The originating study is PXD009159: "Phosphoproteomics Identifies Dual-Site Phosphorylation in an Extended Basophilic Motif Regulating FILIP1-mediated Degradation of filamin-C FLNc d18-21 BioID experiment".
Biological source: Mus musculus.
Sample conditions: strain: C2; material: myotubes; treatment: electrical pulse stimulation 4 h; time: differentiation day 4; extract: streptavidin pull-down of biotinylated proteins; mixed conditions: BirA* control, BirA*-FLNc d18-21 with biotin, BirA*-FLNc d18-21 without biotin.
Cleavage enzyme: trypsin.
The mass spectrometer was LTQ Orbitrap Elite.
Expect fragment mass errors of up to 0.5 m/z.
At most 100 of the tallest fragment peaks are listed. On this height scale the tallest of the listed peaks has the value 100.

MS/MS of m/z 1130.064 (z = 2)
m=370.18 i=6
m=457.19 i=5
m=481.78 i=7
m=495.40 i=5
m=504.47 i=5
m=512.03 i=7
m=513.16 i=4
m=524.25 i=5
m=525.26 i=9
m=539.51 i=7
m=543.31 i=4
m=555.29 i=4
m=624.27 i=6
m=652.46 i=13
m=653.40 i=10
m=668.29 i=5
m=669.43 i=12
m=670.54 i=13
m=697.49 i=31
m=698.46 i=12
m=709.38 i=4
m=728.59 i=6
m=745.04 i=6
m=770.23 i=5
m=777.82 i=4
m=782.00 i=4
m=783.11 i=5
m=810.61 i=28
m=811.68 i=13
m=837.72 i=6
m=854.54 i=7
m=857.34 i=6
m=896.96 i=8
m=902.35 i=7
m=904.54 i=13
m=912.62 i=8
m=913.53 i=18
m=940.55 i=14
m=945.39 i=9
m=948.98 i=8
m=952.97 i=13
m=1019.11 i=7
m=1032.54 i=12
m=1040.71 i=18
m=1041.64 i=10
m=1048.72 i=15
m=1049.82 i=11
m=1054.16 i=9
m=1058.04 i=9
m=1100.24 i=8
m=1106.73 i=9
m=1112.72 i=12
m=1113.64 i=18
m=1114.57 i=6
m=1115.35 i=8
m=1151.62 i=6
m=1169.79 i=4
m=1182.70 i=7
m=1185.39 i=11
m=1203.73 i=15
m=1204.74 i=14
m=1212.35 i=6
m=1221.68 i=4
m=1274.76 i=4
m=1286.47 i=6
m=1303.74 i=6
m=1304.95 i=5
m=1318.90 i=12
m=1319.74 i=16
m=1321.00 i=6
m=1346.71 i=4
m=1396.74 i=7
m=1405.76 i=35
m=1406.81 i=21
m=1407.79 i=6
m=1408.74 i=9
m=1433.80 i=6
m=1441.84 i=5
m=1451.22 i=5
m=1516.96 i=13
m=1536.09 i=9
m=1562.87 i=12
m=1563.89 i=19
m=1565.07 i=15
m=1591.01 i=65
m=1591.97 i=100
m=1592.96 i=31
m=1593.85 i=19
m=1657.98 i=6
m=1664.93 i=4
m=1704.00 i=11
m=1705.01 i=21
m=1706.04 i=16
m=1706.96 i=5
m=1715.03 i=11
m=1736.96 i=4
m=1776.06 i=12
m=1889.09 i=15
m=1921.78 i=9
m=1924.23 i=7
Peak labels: y7 = 697.49; y8 +I = 810.61; y10 +TE = 1040.71; y11 +Y = 1203.73; y12 +D = 1318.90; y13 +S = 1405.76; y15 +GQ = 1591.01; y16 +I = 1704.00; y18 +NA = 1889.09; y18(2+) = 945.39; b7 = 669.43; b9 +GQ = 854.54; b15 = 1562.87; b7-NH3 = 652.46; b8-NH3 = 709.38; b13-NH3 = 1303.74; a10 = 913.53; y8 13C = 811.68; y10 13C = 1041.64; y11 13C = 1204.74; y13 13C = 1406.81
Shortlist:
* VAAENAIGQSDYTEIGDSVLAK[+8.0142] | 99%
PTMs: a heavy SILAC label on K22; Matched intensity: 33%; Bonds covered: 9 of 21; Organism: Mus musculus; Neutral mass: 2258.113 Da; Order not fixed by the main ion series: V1-E4, N5-A6, G8-Q9, T13-E14, G16-K22